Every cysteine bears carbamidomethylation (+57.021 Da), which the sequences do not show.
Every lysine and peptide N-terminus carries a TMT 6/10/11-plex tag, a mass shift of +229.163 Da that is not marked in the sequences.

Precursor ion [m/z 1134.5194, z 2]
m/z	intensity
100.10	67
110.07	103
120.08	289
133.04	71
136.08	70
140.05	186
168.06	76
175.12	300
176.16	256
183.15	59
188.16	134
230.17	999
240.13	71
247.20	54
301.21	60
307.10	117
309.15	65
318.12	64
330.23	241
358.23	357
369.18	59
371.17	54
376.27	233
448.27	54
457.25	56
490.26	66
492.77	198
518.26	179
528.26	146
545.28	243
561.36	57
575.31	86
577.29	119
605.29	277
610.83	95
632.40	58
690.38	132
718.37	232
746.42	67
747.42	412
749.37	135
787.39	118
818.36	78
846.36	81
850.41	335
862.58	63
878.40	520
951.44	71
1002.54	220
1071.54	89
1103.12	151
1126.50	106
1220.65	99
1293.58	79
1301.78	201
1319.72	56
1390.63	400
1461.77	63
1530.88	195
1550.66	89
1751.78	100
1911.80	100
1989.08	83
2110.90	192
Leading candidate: QCSLCPPNMW[Oxidation]GFPLCR (confidence 70%); else QCSLCPPNM[Oxidation]WGFPLCR (confidence 20%); else QCSLCPP[Oxidation]NMWGFPLCR (confidence 5%)
Protein: Laminin subunit beta-1 (NEMVEDRAFT_v1g187372, A7S9X8)
Protein's organism: Nematostella vectensis
Neutral mass: 2267.024 Da
Peak labels for the first candidate:
immonium F 120.08
immonium C(cam) 133.04
y1 175.12
cleaved tag 230.17
internal-PPN 309.15
y2-NH3 318.12
a1 330.23
b1 358.23
internal-LCP 371.17
a2 490.26
b2 518.26
y4-NH3 528.26
y4 545.28
a3 577.29
b3 605.29
a4 690.38
b4 718.37
y6 749.37
a5 850.41
b5 878.40
y7 951.44
y10 1293.58
y11 1390.63
y12 1550.66

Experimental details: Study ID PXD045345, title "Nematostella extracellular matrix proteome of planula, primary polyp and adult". The sample under study is from Nematostella vectensis. Protease used: trypsin. Instrument: Q Exactive.